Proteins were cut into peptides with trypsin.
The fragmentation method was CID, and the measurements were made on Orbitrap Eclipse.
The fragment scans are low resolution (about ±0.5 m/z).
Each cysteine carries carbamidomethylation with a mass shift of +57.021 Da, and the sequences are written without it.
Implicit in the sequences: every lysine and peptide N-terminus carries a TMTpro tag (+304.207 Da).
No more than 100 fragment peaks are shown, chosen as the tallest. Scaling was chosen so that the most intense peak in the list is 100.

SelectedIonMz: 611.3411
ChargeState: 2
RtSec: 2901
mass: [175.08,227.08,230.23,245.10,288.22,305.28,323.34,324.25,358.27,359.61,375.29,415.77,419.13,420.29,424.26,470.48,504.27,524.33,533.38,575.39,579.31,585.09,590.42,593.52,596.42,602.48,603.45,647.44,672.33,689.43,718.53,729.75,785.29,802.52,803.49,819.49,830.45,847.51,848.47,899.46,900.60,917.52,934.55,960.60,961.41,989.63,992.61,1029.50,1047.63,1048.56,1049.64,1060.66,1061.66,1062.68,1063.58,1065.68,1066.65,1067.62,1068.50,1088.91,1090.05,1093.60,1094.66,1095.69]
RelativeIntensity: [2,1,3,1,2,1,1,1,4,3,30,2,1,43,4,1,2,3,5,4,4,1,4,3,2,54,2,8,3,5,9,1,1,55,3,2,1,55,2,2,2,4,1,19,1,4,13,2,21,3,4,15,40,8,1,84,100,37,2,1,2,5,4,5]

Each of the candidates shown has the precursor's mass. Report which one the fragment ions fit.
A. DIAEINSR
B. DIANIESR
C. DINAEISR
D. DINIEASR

C (DINAEISR).

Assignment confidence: confident
Annotated peaks: {"y5^2": 288.22, "y3-17": 358.27, "y3": 375.29, "b1": 420.29, "b2": 533.38, "y5": 575.39, "p-18^2": 602.48, "b3": 647.44, "y6-17": 672.33, "y6": 689.43, "b4": 718.53, "y7": 802.52, "y7 13C": 803.49, "b5": 847.51, "b5 13C": 848.47, "b6": 960.60, "b6 13C": 961.41, "b7": 1047.63, "b7 13C": 1048.56}